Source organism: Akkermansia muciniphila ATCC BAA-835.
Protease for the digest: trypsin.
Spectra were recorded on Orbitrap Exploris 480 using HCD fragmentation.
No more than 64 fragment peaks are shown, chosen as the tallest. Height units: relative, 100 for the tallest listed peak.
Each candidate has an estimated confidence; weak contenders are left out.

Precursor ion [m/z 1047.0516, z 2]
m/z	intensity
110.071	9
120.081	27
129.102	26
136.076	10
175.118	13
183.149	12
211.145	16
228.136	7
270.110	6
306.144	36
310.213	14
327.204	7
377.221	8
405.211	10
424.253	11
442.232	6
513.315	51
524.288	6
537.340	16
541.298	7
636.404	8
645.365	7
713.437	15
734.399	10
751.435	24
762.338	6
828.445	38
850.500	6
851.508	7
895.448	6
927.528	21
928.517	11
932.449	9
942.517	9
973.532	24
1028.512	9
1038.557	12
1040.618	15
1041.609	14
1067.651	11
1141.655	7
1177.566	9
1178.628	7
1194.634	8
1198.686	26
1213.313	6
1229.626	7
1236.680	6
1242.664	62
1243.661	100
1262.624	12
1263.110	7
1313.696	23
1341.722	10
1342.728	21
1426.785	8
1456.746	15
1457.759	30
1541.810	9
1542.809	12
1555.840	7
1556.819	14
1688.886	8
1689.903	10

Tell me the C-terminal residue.
R, arginine.

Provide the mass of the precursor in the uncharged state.
Multiplying (m/z − 1.00728) by 2 gives a neutral mass of 2092.089 Da.

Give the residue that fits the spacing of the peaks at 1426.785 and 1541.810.
Observed 115.025, residue mass 115.027, matched to aspartate (D).

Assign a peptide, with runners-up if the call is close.
TGFVFDLDGTLVDSIPGIAR (confidence 99%)

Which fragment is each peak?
{"y5": 513.315, "y8": 828.445, "b3": 306.144, "imm. F": 120.081, "y12": 1198.686, "y13": 1313.696, "y9": 927.528, "y7": 713.437, "y10": 1040.618, "y1": 175.118, "y15+i": 1542.809, "b4": 405.211, "y16+i": 1689.903, "y15": 1541.810, "y16": 1688.886, "y14": 1426.785, "y11": 1141.655}

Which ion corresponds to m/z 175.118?
The ion y1 gives the peak at m/z 175.118; it corresponds to the last residue (R), charge 1+.